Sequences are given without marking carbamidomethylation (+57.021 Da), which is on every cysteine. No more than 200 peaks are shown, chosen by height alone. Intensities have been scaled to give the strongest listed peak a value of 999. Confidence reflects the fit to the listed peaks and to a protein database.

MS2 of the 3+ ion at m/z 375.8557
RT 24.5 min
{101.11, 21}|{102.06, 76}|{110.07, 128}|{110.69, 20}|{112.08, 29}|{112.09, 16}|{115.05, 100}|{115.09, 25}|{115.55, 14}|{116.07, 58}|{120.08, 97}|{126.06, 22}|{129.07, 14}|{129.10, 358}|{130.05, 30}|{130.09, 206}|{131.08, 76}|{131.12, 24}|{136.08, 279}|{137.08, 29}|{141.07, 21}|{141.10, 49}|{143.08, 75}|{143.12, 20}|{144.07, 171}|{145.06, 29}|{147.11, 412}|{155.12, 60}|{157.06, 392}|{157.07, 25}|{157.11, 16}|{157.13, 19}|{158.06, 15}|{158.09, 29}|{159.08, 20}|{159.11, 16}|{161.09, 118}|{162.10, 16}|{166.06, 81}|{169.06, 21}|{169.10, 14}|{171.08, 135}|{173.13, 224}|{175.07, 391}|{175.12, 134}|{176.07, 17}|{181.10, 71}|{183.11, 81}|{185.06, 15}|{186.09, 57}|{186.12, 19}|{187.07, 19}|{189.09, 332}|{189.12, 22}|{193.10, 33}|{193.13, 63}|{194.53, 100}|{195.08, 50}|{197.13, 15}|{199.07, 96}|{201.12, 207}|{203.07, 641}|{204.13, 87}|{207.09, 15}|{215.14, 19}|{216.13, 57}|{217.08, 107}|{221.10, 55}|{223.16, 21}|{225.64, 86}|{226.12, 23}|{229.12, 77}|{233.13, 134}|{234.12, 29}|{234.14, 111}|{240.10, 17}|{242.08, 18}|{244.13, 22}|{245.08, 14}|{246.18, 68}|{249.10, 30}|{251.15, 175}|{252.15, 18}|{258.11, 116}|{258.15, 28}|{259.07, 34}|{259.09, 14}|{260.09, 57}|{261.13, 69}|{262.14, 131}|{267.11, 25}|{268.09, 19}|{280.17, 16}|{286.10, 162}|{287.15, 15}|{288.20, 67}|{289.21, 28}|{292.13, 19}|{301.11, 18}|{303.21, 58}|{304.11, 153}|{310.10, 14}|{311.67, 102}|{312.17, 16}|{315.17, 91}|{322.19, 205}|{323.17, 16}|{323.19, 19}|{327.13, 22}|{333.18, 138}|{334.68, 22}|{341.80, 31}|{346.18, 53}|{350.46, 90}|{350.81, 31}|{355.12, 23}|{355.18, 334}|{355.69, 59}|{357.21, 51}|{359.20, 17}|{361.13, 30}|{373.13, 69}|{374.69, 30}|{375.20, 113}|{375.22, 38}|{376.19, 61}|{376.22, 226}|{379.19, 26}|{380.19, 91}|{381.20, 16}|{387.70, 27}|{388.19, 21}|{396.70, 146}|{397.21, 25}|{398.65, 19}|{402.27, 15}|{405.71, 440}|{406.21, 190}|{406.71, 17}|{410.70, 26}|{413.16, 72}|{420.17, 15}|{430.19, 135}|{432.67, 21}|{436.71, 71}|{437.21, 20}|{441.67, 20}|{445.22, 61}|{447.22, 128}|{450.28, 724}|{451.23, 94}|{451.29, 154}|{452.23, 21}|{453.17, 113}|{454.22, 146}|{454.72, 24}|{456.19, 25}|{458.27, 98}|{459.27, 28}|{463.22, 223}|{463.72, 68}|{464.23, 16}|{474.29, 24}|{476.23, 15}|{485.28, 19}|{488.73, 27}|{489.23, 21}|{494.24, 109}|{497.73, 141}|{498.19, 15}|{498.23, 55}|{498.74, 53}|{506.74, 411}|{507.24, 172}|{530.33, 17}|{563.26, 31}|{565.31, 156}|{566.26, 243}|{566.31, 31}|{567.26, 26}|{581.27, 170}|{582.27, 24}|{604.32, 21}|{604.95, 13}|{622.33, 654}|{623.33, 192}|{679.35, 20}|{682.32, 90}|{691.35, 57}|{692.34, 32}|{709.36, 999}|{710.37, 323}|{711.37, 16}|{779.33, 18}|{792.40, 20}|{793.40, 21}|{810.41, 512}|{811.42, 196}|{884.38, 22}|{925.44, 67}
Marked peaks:
mz,ion
101.11,imm(K)
112.09,imm(R-NH3)
120.08,imm(F)
129.10,y1-H2O
130.09,y1-NH3
145.06,internal SG
147.11,y1
161.09,internal TS-CO
162.10,internal TS-CO M+1
171.08,internal TS-H2O
173.13,a2
175.07,internal SD-CO
176.07,internal SD-CO M+1
183.11,b2-H2O
185.06,internal SD-H2O
189.09,internal TS
199.07,internal DT-H2O
201.12,b2
203.07,internal SD
217.08,internal DT
225.64,y3 2+
242.08,internal SGD-H2O
260.09,internal SGD
286.10,internal SDT-H2O
303.21,y2
304.11,internal SDT
311.67,y5 2+
312.17,y5 2+ M+1
346.18,y6-H2O 2+
355.18,y6 2+
355.69,y6 2+ M+1
361.13,internal DTSG
396.70,y7-H2O 2+
397.21,y7-H2O 2+ M+1
405.71,y7 2+
406.21,y7 2+ M+1
406.71,y7 2+ M+2
450.28,y3
451.29,y3 M+1
454.22,y8-H2O 2+
454.72,y8-H2O 2+ M+1
463.22,y8 2+
463.72,y8 2+ M+1
464.23,y8 2+ M+2
476.23,internal GDFR
497.73,y9-H2O 2+
498.23,y9-H2O 2+ M+1
498.74,y9-H2O 2+ M+2
506.74,y9 2+
507.24,y9 2+ M+1
565.31,y4
604.32,y5-H2O
622.33,y5
623.33,y5 M+1
691.35,y6-H2O
709.36,y6
710.37,y6 M+1
711.37,y6 M+2
792.40,y7-H2O
810.41,y7
811.42,y7 M+1
925.44,y8
Ranked matches:
1. ISDTSGDFRK | 99%
PTMs: none
Formula: C47H76N14O18
Matched intensity: 59%
Cleavages seen: 9 of 9
Measured neutral mass: 1124.545 Da
Order not fixed by the main ion series: none

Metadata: The material is from Homo sapiens. Experimental condition: material: saliva; clinical group: healthy; fraction: 2. Method used for fragmentation: HCD.